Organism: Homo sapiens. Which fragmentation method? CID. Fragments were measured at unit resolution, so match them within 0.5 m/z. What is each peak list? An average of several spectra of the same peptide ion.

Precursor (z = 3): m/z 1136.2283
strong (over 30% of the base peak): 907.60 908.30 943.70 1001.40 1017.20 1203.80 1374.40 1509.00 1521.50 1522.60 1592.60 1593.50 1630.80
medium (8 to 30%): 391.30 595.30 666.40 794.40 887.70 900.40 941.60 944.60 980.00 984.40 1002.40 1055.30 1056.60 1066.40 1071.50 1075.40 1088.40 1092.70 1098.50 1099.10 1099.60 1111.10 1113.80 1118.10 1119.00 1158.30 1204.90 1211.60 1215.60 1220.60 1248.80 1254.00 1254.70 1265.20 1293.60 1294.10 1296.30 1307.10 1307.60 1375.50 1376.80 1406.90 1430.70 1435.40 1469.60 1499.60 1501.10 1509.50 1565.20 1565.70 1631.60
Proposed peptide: LENIWDETPLYFAPSSLFDLNFQAGFLMK, 99%
Elemental formula: C162H232N34O45S
Theoretical neutral mass: 3405.6632 Da
Explained intensity: 67%
Species: Homo sapiens
Peak identities:
391.30  y3
595.30  y5
666.40  y6
794.40  y7
900.40  b7
908.30  y16 2+
941.60  y8
943.70  y17 2+
980.00  b17-H2O 2+
984.40  b8-NH3
1001.40  b8
1002.40  b8 iso1
1017.20  y18 2+
1055.30  y9
1098.50  b9 or y19 2+
1111.10  b19-H2O 2+
1203.80  y21 2+
1211.60  b10
1254.00  y22 2+
1307.60  b22 2+
1374.40  b11
1375.50  b11 iso1
1406.90  b24 2+
1430.70  y12
1435.40  b25 2+
1469.60  y25 2+
1509.00  b26 2+
1521.50  b12
1522.60  b12 iso1
1565.20  b27 2+
1592.60  b13
1593.50  b13 iso1
1630.80  y14 or b28 2+